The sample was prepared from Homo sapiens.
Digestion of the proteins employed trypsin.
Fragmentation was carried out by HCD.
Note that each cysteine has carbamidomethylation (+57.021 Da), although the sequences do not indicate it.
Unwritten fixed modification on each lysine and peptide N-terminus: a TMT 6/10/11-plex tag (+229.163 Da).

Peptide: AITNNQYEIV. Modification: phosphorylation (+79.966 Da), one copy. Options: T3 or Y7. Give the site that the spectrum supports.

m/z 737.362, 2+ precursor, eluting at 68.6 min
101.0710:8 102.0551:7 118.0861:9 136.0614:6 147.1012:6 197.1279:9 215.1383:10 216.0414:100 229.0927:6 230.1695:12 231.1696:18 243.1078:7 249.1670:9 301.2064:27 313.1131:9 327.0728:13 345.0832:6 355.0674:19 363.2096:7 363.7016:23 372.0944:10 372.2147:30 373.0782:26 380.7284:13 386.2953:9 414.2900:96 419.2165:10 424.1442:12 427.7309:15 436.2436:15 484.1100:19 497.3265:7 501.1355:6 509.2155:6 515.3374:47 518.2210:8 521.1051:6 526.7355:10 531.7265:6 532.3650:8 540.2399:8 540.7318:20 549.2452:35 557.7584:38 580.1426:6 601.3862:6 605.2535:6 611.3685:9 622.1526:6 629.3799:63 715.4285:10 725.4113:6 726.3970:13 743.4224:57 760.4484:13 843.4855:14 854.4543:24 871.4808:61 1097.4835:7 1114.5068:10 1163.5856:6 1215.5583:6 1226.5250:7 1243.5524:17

Y7 accounts for b_4 at 629.3799, b_5 at 743.4224 and b_6 at 871.4808, which T3 cannot do. The peptide is AITNNQY(ph)EIV; the site is Y7.

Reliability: 0.99
Peaks accounted for: imm. Q at 101.0710; imm. E at 102.0551; y_1 at 118.0861; IT-H2O internal at 197.1279; IT internal at 215.1383; imm. Y(ph) at 216.0414; NN internal at 229.0927; whole tag at 230.1695; y_2 at 231.1696; NQ internal at 243.1078; b_1 at 301.2064; Y(ph)E-CO internal at 345.0832; Y(ph)E-H2O internal at 355.0674; QY(ph) internal at 372.0944; Y(ph)E internal at 373.0782; a_2 at 386.2953; b_2 at 414.2900; b_3-H2O at 497.3265; QY(ph)E internal at 501.1355; b_3 at 515.3374; a_4 at 601.3862; b_4-H2O at 611.3685; b_4 at 629.3799; a_5 at 715.4285; b_5-H2O at 725.4113; b_5-NH3 at 726.3970; b_5 at 743.4224; a_6 at 843.4855; b_6-NH3 at 854.4543; b_6 at 871.4808; b_7-NH3 at 1097.4835; b_7 at 1114.5068; a_8 at 1215.5583; b_8-NH3 at 1226.5250; b_8 at 1243.5524